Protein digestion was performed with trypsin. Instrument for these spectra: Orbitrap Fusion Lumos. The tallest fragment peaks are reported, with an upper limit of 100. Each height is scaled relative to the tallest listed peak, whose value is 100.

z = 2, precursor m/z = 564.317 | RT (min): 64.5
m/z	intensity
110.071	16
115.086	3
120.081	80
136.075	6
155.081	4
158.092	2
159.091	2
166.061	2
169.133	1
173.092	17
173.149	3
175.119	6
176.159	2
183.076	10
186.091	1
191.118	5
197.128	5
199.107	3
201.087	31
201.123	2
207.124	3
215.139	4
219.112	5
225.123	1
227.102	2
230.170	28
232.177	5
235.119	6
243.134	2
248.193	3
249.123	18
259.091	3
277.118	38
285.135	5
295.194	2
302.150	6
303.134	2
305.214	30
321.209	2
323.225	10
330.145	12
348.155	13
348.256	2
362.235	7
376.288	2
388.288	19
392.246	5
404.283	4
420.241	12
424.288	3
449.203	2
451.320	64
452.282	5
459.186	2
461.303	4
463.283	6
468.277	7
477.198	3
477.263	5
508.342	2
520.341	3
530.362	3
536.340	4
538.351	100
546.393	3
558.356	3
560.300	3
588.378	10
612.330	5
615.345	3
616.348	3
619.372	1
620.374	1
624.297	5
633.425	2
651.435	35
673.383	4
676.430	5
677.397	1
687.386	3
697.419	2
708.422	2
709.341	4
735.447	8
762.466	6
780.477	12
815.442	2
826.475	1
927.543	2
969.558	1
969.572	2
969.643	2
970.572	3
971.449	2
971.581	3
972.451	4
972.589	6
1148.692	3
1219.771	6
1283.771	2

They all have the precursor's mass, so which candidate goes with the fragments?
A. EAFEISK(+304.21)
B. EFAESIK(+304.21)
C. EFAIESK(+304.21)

A, EAFEISK(+304.21). The matched b and y ions number 8 for A, 6 for B and 5 for C.

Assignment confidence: 0.98
Peaks accounted for:
- Imm-F, 120.081
- a2, 173.092
- b2-H2O, 183.076
- internal-AF-CO, 191.118
- b2, 201.087
- internal-IS, 201.123
- internal-EI-CO, 215.139
- internal-AF, 219.112
- internal-EI-H2O, 225.123
- internal-EI, 243.134
- internal-FE-CO, 249.123
- internal-FE, 277.118
- tag ion, 305.214
- b3-H2O, 330.145
- b3, 348.155
- a4, 449.203
- y1, 451.320
- b4-H2O, 459.186
- b4, 477.198
- y2-H2O, 520.341
- y2, 538.351
- y3-H2O, 633.425
- y3, 651.435
- y4-H2O, 762.466
- y4, 780.477
- y5, 927.543